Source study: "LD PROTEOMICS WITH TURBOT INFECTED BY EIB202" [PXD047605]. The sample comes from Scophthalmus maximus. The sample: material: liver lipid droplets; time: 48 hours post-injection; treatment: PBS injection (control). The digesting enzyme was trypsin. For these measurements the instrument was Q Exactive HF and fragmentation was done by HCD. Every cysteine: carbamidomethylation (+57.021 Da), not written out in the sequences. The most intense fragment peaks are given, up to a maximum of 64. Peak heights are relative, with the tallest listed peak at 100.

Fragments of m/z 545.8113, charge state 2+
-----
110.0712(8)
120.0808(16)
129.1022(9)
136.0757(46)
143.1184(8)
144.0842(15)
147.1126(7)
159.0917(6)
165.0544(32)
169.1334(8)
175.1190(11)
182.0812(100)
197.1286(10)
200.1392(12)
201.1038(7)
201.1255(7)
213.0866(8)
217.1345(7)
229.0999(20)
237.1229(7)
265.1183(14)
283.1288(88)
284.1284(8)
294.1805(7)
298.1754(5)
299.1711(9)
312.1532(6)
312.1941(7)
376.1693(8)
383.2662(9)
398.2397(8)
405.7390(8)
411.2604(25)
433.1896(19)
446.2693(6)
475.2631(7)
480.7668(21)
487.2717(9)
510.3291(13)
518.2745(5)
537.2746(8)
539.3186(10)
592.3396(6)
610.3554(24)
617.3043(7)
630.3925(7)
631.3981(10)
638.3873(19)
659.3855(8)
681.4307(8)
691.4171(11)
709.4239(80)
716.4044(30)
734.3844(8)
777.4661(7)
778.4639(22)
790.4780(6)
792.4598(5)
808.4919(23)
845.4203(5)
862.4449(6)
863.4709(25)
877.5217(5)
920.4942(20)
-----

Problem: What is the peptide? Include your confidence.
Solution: {"VPTLVGAAVTY": "very strong"}

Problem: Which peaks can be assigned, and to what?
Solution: {"136.08": "imm(Y)", "169.13": "a2", "182.08": "y1", "197.13": "b2", "201.13": "int VT", "265.12": "y2-H2O", "283.13": "y2", "294.18": "int PTL-H2O", "298.18": "b3", "299.17": "int VGAA", "312.19": "int PTL", "383.27": "a4", "411.26": "b4", "510.33": "b5", "539.32": "int PTLVGA", "638.39": "b7", "681.43": "a8", "691.42": "b8-H2O", "709.42": "b8", "790.48": "b9-H2O", "808.49": "b9"}

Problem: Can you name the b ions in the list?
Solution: b2, b3, b4, b5, b7, b8 and b9.

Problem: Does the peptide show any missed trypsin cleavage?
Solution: There are none.